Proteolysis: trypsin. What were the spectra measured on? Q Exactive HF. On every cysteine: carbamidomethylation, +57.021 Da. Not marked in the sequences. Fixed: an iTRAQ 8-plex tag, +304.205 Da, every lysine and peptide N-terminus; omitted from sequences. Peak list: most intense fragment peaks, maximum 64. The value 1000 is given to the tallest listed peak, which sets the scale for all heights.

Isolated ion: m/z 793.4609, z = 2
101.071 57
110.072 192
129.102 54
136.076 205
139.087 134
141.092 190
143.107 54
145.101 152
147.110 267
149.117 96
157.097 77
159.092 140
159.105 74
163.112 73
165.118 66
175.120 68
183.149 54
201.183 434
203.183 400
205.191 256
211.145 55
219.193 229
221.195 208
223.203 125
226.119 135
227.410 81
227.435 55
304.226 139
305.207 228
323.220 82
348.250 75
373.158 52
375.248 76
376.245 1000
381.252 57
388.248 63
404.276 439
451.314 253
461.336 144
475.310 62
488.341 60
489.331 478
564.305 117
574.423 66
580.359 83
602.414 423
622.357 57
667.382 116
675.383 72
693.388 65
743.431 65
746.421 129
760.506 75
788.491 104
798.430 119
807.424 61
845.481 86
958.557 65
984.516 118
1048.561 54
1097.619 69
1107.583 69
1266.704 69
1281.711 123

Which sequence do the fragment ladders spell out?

At charge 2+, a precursor m/z of 793.4609 gives a neutral mass of 1584.907 Da.

Starting from water plus a proton (19.018), the y series reads from the C-terminus:
y1 451.314: +432.296 = K(+304.21)
y2 580.359: +129.045 = E
y3 667.382: +87.023 = S
y4 798.430: +131.048 = M
y5 984.516: +186.086 = W
Spacing between the final y ion and MH+: 601.40 = a stretch that the mass alone does not identify

Start at 1.007 (a proton) and follow the b series from the N-terminus:
b1 376.245: +375.238 = A with the terminal +304.21
b2 489.331: +113.086 = L/I
b3 602.414: +113.083 = L/I
b4 788.491: +186.077 = W

Peptide match AILWMSEK; calc. mass 1584.916 Da. The steps do not tell L from I, so the letters chosen there are not shown by the ladders.

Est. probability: 99%
Peak annotations:
159.092 imm(W)
348.250 a1
376.245 b1
451.314 y1
461.336 a2
489.331 b2
574.423 a3
580.359 y2
602.414 b3
667.382 y3
788.491 b4
798.430 y4
984.516 y5